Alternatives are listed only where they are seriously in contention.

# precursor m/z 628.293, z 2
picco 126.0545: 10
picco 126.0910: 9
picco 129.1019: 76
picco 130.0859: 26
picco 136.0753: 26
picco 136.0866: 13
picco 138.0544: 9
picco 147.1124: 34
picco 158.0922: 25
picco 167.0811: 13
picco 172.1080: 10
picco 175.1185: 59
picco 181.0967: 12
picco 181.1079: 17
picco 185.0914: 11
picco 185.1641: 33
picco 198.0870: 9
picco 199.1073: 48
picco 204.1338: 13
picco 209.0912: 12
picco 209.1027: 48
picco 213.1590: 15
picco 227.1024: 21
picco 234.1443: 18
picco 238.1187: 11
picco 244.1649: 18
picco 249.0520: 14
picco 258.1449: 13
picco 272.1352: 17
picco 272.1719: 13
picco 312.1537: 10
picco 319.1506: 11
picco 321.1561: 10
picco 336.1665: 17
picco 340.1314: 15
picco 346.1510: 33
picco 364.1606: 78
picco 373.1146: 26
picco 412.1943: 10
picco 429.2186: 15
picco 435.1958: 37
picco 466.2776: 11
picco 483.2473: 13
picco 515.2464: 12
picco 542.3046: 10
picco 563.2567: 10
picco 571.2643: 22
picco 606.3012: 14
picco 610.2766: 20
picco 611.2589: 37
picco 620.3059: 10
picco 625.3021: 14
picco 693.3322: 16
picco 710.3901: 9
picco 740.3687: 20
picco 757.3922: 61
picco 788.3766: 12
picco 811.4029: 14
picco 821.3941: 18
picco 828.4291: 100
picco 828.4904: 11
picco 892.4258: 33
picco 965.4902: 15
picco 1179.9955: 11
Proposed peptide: [+26.0157]-EAHAQSIGM[+15.9949]NR
Confidence in the match: 0.85
Explained intensity: 48% | Backbone bonds with an ion: 6 of 10 | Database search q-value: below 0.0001 | From protein: DNA replication licensing factor MCM3 (MCM3, P25205) | Measured neutral mass: 1254.571 Da
Assigned peaks:
- 175.1185: y1
- 606.3012: y5
- 693.3322: y6
- 821.3941: y7
- 892.4258: y8
- 515.2464: y9²⁺
- 227.1024: b2
- 364.1606: b3
- 435.1958: b4
- 563.2567: b5
- 158.0922: y1-NH3
- 272.1352: y2-NH3
- 429.2186: y4-CH4SO
- 542.3046: y5-CH4SO
- 757.3922: y7-CH4SO
- 828.4291: y8-CH4SO
- 965.4902: y9-CH4SO
- 483.2473: y9-CH4SO²⁺
- 209.0912: b2-H2O
- 346.1510: b3-H2O
- 199.1073: a2
- 336.1665: a3
- 258.1449: internal SIG

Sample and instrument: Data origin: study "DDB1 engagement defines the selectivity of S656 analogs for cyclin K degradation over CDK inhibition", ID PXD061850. Organism of origin: Homo sapiens. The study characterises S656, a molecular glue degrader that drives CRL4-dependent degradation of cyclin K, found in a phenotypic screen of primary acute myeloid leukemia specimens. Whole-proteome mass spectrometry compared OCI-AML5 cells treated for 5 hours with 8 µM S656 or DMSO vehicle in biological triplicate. Conditions of this sample: strain: OCI-AML5; material: cells. Digestion enzyme: trypsin. Fragmentation by HCD; spectra measured on Q Exactive HF.